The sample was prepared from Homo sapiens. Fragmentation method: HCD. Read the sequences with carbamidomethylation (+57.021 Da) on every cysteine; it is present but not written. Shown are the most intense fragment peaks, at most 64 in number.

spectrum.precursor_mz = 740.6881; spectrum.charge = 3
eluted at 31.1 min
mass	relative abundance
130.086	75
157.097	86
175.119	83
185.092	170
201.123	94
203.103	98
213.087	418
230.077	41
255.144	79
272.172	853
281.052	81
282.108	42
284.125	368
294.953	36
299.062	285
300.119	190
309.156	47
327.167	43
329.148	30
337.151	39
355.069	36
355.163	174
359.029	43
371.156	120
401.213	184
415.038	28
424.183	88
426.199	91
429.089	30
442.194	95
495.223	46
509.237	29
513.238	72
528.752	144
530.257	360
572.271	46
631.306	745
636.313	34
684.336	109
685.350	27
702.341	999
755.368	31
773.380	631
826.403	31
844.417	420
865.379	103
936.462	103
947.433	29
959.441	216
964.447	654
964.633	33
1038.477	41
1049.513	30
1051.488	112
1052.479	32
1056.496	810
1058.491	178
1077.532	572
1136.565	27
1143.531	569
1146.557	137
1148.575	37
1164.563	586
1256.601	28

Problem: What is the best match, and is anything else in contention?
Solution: {"TTNYRDNVISPDAAATEEPR": "very strong"}

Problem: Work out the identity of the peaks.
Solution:
mz,ion
175.119,y1
185.092,b2-H2O
201.123,int IS
203.103,b2
213.087,int PD
230.077,int DN
255.144,y2-NH3
272.172,y2
284.125,int PDA
300.119,b3-NH3
329.148,int DNV
355.163,int PDAA
371.156,int SPDA
401.213,y3
426.199,int PDAAA
528.752,y10++
530.257,y4
572.271,y11++
631.306,y5
636.313,b5
684.336,y6-H2O
702.341,y6
755.368,y7-H2O
773.380,y7
826.403,y8-H2O
844.417,y8
865.379,b7
959.441,y9
964.447,b8
1038.477,y10-H2O
1051.488,y19-NH3++
1056.496,y10
1077.532,b9
1136.565,a10
1143.531,y11
1146.557,b10-H2O
1164.563,b10
1256.601,y12

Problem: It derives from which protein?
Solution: Protocadherin-12 (PCDH12, Q9NPG4), residues 1066 to 1085.

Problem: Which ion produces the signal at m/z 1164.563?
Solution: m/z 1164.563 is assigned as b10, that is, the first 10 residues (TTNYRDNVIS), charge 1+.

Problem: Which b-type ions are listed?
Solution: b2, b5, b7, b8, b9 and b10.

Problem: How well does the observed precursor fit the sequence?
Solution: The theoretical m/z is 740.6891, which gives an error of -1.3 ppm.